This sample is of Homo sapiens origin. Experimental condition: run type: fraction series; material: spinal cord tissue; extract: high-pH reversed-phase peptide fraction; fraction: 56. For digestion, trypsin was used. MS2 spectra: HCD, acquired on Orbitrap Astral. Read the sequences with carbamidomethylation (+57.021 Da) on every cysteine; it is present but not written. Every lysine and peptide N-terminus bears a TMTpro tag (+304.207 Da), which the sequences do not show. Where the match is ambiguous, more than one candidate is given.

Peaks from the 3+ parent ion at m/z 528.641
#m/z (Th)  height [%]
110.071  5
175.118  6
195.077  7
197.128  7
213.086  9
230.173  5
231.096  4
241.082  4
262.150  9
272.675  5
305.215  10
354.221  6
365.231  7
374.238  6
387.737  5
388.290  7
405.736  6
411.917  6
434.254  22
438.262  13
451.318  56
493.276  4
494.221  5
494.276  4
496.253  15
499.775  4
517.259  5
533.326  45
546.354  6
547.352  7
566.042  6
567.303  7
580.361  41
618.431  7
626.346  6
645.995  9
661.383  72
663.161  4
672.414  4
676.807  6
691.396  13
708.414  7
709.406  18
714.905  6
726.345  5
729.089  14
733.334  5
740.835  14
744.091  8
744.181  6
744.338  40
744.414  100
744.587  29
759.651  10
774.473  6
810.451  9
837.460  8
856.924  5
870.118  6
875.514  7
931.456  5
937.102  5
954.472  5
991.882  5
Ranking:
1. LQDLTEEK	99%
Mods: only the fixed ones; Molecular formula: C57[13C]14H120N12[15N]4O23; Monoisotopic mass: 1582.9063 Da; Intensity explained: 30%; Bond coverage: 6 of 7; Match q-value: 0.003; Protein: ERC protein 2 (ERC2, O15083); Protein positions: 513-520; Observed mass: 1582.901 Da; Residues whose order the peaks leave open: L1-Q2
Peak annotations:
m/z 305.215: whole tag
m/z 451.318: y1
m/z 546.354: b2
m/z 580.361: y2
m/z 661.383: b3
m/z 691.396: y3-H2O
m/z 709.406: y3
m/z 774.473: b4
m/z 810.451: y4
m/z 875.514: b5